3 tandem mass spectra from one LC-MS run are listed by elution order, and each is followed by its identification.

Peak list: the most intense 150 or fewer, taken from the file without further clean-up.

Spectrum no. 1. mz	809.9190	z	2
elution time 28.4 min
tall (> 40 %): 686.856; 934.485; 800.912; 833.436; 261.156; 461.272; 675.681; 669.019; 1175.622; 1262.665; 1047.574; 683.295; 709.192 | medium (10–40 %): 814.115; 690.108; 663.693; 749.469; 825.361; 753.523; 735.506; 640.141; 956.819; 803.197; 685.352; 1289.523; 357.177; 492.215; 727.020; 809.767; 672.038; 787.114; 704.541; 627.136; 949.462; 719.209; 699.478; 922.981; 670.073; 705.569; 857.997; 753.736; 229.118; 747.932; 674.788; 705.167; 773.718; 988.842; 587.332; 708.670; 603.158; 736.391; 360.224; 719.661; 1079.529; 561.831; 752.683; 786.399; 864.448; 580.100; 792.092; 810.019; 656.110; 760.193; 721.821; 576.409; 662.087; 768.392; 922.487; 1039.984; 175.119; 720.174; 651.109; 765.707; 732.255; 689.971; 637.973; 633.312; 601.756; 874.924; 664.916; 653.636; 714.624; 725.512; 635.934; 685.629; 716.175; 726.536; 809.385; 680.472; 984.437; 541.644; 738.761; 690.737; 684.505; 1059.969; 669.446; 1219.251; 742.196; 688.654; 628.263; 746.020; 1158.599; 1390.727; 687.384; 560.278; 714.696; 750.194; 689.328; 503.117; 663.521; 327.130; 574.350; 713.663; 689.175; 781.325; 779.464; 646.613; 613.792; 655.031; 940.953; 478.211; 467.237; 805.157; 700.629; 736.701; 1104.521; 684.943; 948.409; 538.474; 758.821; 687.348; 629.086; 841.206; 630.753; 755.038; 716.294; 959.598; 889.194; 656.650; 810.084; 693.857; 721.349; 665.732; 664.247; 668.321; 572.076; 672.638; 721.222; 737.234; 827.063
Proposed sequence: VEQSQLTGESVTVNK (0.99)
Calculated monoisotopic mass: 1617.8210 Da | Matched intensity: 22% | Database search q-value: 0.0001 | Order taken from the database: V1-E2, G8-V11, N14-K15
Interpreted peaks: 229.118 = b2, 261.156 = y2, 357.177 = b3, 360.224 = y3, 461.272 = y4, 668.321 = b6-NH3, 685.352 = b6, 686.856 = y13-H2O(2+), 687.348 = y13-NH3(2+), 768.392 = b7-H2O, 786.399 = b7, 800.912 = parent-H2O(2+), 833.436 = y8, 934.485 = y9, 1047.574 = y10, 1158.599 = y11-NH3, 1175.622 = y11, 1262.665 = y12, 1390.727 = y13

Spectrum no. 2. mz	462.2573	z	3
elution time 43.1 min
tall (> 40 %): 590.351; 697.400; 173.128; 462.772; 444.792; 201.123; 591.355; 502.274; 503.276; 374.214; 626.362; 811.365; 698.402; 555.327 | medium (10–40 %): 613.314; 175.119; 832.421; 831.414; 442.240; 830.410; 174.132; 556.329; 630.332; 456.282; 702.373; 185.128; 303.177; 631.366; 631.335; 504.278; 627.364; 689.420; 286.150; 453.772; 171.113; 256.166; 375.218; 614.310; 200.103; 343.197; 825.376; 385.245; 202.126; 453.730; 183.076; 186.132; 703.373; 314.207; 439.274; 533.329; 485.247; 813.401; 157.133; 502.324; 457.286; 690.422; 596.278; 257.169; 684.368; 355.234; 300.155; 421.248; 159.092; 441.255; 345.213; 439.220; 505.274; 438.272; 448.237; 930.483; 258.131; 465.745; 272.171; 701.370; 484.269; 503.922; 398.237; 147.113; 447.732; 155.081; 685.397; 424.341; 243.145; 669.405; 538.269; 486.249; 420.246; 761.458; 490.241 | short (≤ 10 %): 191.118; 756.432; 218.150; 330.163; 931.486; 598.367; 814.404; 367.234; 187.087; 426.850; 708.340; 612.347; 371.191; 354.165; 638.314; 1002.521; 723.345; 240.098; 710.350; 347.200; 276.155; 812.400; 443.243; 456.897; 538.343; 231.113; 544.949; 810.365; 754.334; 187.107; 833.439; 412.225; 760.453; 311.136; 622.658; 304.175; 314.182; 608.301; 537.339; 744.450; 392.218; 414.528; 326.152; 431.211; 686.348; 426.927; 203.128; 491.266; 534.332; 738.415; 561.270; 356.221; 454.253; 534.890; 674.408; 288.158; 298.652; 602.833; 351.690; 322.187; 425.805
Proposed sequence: SLLAAVEAQQAQR (0.99)
Calculated monoisotopic mass: 1383.7470 Da | Matched intensity: 26% | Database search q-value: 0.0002 | Order taken from the database: S1-L2
Interpreted peaks: 173.128 = a2, 174.132 = a2 13C, 175.119 = y1, 201.123 = b2, 202.126 = b2 13C, 256.166 = internal LAA, 286.150 = y2-NH3, 300.155 = internal AVE, 303.177 = y2, 314.207 = b3, 355.234 = internal LAAV, 367.234 = b4-H2O, 371.191 = internal AAVE, 374.214 = y3, 375.218 = y3 13C, 385.245 = b4, 438.272 = b5-H2O, 456.282 = b5, 457.286 = b5 13C, 485.247 = y4-NH3, 502.274 = y4, 537.339 = b6-H2O, 630.332 = y5, 701.370 = y6, 812.400 = y7-H2O, 830.410 = y7, 831.414 = y7 13C

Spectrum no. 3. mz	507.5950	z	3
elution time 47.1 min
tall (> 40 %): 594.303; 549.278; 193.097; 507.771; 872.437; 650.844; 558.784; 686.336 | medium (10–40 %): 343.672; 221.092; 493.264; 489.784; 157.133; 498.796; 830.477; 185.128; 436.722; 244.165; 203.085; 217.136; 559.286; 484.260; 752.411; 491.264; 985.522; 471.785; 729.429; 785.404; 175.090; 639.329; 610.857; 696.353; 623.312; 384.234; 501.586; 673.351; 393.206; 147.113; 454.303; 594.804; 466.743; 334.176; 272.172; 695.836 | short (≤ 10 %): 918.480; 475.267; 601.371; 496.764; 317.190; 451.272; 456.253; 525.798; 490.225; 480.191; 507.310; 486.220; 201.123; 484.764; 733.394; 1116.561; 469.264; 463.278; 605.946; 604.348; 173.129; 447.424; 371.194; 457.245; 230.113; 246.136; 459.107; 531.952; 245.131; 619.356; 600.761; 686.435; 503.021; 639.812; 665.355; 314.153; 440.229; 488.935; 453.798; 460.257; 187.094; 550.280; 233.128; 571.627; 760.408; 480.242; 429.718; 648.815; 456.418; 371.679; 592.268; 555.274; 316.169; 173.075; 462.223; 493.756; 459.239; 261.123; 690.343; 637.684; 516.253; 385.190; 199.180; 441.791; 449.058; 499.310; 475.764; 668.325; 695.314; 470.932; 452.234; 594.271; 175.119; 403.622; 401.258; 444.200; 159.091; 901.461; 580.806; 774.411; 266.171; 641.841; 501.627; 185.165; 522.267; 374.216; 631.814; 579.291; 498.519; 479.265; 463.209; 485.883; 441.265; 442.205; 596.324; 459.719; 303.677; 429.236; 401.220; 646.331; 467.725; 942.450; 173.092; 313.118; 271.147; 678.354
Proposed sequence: GYIAMLSVHPNYR (0.99)
Calculated monoisotopic mass: 1519.7606 Da | Matched intensity: 47% | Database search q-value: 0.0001 | Order taken from the database: G1-Y2, P10-Y12
Interpreted peaks: 157.133 = internal IA-CO, 173.129 = internal LS-CO, 175.090 = internal AM-CO, 175.119 = y1, 185.128 = internal IA, 193.097 = a2, 201.123 = internal LS, 203.085 = internal AM, 217.136 = internal ML-CO, 221.092 = b2, 245.131 = internal ML, 316.169 = b3-H2O, 334.176 = b3, 343.672 = y5(2+), 393.206 = y6(2+), 436.722 = y7(2+), 484.260 = y8-H2O(2+), 484.764 = y8-H2O(2+) 13C, 493.264 = y8(2+), 501.586 = parent-H2O(3+), 549.278 = y4, 550.280 = y4 13C, 558.784 = y9(2+), 559.286 = y9(2+) 13C, 594.303 = y10(2+), 594.804 = y10(2+) 13C, 641.841 = y11-H2O(2+), 650.844 = y11(2+), 686.336 = y5, 785.404 = y6, 872.437 = y7, 985.522 = y8, 1116.561 = y9

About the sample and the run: Biological source: Toxoplasma gondii ME49. Recorded for this sample: extract: streptavidin enrichment of biotinylated proteins, in-gel tryptic digest. Proteolysis: trypsin.